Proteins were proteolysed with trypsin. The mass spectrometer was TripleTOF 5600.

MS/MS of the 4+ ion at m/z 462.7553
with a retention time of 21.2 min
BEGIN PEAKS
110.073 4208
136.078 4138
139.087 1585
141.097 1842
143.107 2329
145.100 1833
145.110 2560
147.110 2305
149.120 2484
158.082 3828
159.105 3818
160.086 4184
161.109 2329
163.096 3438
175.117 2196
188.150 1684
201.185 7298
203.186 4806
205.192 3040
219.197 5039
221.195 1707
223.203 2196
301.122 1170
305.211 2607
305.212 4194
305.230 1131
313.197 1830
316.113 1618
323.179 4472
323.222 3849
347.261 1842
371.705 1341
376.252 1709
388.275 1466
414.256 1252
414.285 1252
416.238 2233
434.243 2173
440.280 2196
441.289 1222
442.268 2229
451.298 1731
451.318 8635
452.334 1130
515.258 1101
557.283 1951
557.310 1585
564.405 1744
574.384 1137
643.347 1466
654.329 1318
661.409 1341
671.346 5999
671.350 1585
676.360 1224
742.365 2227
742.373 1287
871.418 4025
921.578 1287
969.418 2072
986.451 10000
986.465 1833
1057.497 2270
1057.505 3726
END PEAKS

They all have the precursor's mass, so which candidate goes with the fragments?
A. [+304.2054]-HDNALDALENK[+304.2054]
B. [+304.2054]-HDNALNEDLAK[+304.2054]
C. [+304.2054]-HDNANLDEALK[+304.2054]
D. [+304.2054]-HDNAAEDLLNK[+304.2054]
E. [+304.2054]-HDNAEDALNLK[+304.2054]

It's E: [+304.2054]-HDNAEDALNLK[+304.2054]. Matched b and y ion counts: 4 for A, 4 for B, 5 for C, 5 for D and 8 for E.

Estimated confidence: 99%
Peak assignments: 986.451 b6, 451.318 y1, 671.346 b3, 110.073 immonium H, 305.212 intact tag, 871.418 b5, 1057.497 b7, 442.268 b1, 969.418 b6-NH3, 564.405 y2, 316.113 int AED, 643.347 a3, 661.409 y3-NH3, 742.373 b4, 414.285 a1